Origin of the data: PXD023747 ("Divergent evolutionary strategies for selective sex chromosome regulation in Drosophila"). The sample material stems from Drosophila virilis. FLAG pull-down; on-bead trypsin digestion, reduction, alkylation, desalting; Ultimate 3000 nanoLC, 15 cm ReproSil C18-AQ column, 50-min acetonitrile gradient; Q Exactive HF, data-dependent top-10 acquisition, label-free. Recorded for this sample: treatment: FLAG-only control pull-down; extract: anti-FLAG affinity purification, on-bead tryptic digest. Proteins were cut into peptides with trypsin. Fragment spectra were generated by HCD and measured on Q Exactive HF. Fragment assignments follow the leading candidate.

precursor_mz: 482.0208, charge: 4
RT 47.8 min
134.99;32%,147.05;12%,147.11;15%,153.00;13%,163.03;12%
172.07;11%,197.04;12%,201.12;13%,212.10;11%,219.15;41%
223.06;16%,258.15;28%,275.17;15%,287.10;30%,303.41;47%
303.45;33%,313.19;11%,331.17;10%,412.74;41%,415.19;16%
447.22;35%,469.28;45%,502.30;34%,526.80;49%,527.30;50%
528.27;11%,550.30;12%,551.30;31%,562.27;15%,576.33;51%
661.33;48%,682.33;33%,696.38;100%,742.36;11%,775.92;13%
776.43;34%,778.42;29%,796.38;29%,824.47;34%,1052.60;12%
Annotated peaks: 147.11 [y1+ +K]; 275.17 [y2+ +Q]; 502.30 [y5+ +GAV]; 696.38 [y7+ +GH]; 824.47 [y8+ +K]; 412.74 [y8++]; 469.28 [y9++ +I]; 313.19 [y9+++]; 526.80 [y10++ +D]; 576.33 [y11++ +V]; 775.92 [y15++]; 661.33 [b6+]; 331.17 [b6++]; 551.30 [b10++]; 776.43 [b15++]; 258.15 [y2-NH3+]; 219.15 [a2+]; 172.07 [NG internal]; 287.10 [NGD internal]; 415.19 [KNGD internal]; 527.30 [y10++ M+1]
ID: VFKNGDIVDIKGHGAVQK - 99%
Elemental formula: C86H141N25O25; Protein match: Large ribosomal subunit protein eL21 (Dvir\GJ15013, B4LQQ0); Protein positions: 33-50; Observed mass: 1924.054 Da; Stretches of unproven order: V1-K3, N4-D6, G12-H13, G14-A15